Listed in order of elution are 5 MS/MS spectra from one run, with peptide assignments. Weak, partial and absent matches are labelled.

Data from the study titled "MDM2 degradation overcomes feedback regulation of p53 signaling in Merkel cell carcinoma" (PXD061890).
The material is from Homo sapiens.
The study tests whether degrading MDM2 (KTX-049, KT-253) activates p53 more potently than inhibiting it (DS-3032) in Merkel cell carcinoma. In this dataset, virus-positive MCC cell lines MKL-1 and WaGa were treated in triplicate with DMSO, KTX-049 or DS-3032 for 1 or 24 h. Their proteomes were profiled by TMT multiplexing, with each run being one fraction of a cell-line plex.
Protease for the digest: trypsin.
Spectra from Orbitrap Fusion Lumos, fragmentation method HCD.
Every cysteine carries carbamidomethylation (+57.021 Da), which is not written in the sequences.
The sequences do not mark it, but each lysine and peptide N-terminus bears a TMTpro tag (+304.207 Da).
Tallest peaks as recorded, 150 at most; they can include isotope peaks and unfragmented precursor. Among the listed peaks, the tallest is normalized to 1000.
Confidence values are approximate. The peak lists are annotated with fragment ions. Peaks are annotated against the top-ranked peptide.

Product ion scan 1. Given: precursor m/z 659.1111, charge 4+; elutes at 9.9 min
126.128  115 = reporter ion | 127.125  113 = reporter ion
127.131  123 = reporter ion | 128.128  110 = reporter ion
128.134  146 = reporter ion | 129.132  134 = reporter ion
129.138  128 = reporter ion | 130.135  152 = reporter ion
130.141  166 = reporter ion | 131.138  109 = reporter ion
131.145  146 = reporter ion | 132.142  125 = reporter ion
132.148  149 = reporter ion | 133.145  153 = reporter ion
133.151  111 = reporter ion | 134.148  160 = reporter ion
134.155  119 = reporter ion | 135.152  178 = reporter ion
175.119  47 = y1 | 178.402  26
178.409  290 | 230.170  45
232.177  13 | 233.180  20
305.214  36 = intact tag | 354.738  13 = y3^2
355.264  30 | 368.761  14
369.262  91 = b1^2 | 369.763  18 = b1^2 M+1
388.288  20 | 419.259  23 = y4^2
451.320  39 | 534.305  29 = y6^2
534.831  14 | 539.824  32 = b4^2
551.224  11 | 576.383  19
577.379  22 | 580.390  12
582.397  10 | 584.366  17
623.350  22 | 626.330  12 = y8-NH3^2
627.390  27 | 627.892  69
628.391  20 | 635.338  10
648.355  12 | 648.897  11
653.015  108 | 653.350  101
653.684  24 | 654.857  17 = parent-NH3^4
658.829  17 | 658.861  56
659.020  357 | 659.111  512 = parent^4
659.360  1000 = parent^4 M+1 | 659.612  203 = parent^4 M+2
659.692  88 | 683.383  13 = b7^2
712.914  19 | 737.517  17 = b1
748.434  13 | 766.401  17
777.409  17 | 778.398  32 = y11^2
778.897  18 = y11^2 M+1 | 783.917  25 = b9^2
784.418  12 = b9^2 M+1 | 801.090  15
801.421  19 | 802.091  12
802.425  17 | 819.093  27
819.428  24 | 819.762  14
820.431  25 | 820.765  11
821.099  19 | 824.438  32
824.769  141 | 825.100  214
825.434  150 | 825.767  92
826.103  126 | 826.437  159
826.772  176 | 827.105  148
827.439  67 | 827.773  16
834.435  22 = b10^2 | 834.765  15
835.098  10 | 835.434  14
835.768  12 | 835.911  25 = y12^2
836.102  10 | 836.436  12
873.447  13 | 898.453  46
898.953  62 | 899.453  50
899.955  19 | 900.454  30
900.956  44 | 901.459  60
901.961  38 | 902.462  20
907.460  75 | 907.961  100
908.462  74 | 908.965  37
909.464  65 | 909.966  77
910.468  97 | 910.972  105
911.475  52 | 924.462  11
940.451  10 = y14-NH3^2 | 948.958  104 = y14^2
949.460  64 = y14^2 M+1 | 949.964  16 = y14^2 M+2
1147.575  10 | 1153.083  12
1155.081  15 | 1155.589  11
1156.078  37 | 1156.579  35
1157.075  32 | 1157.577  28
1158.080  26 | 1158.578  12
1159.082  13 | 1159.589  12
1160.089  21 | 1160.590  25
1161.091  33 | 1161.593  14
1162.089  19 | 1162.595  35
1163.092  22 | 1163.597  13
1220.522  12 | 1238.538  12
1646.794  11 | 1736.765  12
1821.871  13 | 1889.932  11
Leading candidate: KPEN[+0.9840]SAESNTEETKR
Probability correct: 65%
Competing matches: KPENSAESN[+0.9840]TEETKR (prob. 25%)

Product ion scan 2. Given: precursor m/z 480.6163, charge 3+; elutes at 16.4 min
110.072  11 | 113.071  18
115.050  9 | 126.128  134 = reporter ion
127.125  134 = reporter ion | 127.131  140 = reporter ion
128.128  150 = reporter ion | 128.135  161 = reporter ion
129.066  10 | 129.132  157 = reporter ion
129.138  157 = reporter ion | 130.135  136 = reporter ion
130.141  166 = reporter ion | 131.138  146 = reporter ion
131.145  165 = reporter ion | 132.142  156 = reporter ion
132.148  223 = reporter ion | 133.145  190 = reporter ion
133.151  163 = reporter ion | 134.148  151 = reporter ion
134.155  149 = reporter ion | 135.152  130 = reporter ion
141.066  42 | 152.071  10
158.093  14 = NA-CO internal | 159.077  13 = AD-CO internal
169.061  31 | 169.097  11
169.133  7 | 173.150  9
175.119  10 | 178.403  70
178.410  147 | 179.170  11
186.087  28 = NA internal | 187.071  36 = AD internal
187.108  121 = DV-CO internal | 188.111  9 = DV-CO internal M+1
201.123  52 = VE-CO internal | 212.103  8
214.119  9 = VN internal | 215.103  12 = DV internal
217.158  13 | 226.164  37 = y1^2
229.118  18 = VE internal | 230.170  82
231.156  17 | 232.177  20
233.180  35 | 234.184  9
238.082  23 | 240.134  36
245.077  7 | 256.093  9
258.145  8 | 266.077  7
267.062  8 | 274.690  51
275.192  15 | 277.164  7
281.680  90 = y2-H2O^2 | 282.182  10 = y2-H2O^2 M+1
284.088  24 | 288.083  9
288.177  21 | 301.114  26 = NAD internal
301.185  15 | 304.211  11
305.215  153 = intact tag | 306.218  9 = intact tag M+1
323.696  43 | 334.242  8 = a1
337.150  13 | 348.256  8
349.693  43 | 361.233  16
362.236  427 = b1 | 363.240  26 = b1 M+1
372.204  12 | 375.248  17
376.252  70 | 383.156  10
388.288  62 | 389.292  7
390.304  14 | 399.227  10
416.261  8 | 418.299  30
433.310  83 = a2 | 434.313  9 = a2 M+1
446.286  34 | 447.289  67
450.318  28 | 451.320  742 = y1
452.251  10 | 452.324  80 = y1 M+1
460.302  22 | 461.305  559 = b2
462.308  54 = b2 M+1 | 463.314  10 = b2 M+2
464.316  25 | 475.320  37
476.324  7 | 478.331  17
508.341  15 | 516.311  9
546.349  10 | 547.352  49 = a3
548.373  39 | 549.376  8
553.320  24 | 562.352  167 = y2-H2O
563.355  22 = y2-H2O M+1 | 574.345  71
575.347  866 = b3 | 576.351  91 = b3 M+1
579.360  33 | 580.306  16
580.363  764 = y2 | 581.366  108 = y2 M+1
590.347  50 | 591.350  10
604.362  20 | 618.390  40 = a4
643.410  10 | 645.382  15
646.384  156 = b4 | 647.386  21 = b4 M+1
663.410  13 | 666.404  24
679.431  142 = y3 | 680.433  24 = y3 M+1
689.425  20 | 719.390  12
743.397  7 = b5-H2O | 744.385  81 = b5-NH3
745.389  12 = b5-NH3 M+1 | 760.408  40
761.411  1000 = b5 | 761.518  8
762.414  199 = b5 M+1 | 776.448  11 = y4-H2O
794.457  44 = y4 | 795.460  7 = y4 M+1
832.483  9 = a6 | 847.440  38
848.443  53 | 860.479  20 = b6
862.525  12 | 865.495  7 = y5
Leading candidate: GVNADVEK
Probability correct: 99%

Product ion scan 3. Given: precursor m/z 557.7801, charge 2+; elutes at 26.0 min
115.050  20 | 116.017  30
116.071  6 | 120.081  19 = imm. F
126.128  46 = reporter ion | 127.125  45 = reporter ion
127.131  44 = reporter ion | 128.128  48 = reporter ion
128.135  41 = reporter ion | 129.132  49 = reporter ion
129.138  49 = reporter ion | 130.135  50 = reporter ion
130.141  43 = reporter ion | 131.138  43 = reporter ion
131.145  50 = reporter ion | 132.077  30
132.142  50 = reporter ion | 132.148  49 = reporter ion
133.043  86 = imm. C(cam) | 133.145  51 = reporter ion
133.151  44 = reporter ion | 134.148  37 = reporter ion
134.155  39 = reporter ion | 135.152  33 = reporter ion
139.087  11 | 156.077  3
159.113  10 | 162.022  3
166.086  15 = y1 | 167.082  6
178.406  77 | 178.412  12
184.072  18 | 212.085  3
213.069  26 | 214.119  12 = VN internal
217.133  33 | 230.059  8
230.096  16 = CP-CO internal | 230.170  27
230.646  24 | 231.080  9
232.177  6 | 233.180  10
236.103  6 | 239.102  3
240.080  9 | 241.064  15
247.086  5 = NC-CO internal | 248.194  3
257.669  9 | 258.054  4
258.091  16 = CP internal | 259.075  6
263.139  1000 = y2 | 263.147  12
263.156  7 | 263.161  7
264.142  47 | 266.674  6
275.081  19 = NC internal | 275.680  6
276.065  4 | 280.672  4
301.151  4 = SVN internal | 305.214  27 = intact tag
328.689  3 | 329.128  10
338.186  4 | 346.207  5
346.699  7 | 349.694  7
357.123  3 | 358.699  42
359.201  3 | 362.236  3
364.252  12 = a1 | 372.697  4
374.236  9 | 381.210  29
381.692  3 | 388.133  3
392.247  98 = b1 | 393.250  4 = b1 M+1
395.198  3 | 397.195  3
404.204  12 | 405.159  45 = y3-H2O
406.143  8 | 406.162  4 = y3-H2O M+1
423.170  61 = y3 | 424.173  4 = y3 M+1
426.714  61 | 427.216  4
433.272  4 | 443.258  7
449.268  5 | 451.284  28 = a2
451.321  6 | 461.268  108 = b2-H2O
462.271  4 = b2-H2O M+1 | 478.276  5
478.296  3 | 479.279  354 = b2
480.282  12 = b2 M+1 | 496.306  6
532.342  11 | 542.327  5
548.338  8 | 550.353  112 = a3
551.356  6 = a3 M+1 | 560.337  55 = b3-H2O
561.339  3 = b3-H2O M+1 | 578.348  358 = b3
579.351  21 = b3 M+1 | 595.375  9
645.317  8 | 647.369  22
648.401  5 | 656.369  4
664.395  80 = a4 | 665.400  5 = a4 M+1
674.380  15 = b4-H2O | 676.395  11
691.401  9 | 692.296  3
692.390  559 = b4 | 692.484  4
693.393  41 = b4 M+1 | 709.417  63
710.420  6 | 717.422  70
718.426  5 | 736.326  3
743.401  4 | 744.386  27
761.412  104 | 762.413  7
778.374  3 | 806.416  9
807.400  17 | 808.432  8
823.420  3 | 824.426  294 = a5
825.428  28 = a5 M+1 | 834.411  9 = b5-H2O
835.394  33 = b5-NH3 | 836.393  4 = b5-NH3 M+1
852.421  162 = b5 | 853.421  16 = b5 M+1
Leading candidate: SSVNCPF
Probability correct: 99%

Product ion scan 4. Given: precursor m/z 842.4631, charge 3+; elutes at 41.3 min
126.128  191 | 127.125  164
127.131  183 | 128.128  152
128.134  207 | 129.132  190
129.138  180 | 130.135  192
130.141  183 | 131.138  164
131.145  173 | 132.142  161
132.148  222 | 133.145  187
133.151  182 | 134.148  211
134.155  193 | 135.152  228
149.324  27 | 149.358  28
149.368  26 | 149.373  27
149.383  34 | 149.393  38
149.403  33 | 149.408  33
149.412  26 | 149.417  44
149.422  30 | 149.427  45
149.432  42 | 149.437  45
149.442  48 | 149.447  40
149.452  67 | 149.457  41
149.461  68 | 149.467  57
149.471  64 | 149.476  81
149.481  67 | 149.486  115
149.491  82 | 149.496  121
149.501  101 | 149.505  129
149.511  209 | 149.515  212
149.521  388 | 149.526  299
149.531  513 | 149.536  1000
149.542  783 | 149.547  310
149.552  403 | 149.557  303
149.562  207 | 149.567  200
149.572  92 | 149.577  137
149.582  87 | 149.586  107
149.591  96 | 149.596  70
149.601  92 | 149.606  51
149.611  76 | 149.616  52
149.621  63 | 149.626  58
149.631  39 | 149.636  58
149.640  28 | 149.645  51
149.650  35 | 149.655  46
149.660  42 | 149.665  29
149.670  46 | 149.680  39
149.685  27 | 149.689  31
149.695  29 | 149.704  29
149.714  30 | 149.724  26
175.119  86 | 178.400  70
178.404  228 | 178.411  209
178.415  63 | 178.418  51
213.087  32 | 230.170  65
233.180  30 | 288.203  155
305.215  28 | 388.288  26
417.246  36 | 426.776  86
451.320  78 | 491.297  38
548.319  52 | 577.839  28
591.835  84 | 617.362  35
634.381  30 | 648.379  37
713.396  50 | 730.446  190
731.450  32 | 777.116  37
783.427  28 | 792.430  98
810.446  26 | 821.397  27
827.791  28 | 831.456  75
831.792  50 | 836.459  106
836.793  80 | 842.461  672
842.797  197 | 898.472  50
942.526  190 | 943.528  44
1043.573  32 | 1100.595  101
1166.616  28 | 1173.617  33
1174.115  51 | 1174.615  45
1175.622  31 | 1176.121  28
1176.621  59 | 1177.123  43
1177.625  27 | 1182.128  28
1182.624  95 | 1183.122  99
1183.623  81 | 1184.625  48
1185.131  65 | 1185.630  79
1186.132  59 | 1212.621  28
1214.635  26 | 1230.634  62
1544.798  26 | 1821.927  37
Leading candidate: no reliable match

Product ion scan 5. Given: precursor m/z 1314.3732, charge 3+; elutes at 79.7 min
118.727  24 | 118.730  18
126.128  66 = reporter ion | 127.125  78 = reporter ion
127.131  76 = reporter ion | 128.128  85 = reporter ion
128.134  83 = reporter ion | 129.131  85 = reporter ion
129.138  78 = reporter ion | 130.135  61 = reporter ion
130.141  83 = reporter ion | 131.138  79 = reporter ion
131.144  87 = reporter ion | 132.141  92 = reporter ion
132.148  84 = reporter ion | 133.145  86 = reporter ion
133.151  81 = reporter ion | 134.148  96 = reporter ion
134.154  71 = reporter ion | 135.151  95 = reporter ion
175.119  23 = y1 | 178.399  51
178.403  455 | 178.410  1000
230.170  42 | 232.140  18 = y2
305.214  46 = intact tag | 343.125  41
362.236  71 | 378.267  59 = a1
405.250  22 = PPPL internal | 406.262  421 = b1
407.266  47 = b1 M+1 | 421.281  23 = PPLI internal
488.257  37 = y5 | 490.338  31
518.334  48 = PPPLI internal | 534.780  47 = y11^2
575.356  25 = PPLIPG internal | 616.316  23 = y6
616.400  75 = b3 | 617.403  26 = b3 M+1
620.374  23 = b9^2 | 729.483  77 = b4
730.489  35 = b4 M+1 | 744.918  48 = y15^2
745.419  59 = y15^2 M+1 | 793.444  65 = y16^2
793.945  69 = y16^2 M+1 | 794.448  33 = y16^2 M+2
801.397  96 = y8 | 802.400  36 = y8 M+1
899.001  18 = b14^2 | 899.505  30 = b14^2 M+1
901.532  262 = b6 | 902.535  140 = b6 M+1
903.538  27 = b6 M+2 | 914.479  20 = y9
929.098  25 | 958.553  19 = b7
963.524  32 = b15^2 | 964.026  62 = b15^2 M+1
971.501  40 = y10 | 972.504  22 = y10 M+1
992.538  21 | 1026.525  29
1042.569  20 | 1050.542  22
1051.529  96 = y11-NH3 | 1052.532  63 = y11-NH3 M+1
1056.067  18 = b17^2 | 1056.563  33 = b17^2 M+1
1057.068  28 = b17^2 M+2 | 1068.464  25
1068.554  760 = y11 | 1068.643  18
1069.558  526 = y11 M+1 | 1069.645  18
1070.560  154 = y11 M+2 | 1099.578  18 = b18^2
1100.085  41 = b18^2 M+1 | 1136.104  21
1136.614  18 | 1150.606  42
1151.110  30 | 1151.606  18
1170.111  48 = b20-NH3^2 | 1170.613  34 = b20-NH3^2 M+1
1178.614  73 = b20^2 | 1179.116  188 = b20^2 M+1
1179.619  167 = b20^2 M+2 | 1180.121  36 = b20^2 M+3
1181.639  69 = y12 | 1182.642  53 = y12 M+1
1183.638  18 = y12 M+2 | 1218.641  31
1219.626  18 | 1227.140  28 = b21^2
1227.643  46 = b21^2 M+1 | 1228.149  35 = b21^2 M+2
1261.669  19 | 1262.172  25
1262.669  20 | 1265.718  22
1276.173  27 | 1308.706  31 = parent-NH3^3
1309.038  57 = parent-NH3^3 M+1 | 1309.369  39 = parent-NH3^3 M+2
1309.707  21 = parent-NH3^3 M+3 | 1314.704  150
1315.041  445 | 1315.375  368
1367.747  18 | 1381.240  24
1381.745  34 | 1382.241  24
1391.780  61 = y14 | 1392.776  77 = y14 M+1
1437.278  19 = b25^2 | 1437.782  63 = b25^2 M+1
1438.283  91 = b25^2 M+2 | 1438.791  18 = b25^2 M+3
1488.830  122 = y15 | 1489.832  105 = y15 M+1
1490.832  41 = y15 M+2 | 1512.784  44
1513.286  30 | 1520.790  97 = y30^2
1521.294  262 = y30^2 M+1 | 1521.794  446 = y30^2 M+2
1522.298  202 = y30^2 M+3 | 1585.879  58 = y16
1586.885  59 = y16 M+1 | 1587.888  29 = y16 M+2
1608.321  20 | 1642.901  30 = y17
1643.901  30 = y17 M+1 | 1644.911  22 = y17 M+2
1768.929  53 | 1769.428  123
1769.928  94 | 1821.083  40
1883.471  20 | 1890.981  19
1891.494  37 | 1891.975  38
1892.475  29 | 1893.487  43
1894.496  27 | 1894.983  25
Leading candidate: TPLLGDGPR[+28.0313]APFNQEGQSTGPPPLIPGLGQQGAQGR
Probability correct: 85%